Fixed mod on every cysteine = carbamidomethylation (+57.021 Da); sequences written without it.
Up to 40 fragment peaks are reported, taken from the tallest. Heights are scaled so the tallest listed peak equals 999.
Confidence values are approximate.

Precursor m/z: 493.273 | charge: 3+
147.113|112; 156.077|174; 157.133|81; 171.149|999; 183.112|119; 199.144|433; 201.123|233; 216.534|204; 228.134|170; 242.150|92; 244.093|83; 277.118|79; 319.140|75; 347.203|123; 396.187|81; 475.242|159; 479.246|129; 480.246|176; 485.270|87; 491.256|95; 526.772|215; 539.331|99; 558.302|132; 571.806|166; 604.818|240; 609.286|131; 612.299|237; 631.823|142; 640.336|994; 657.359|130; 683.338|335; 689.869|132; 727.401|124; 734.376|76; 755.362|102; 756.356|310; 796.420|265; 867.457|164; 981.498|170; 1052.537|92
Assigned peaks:
156.08  y1
319.14  y2
475.24  y3
612.30  y4
683.34  y5
796.42  y6
867.46  y7
981.50  y8
491.26  y8^2
1052.54  y9
526.77  y9^2
604.82  y11^2
640.34  y12^2
689.87  y13^2
199.14  b2
631.82  y12-NH3^2
171.15  a2
228.13  internal VAG
Leading candidate: VVAGVANALAHRYH
Confidence: almost certain
Formula: C66H104N22O17
Intensity explained: 64%
Cleavages seen: 12 of 13
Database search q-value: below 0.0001
From protein: Hemoglobin subunit beta (HBB, P02070)
Protein's organism: Bos taurus
Observed mass: 1476.797 Da
Residues the ladder does not order: G4-V5

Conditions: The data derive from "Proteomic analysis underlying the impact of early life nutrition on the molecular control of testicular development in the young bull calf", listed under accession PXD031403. Sample organism: Bos taurus. Sample details: material: testes parenchyma. The digest was prepared with trypsin. Mass spectrometer Q Exactive, fragmentation HCD.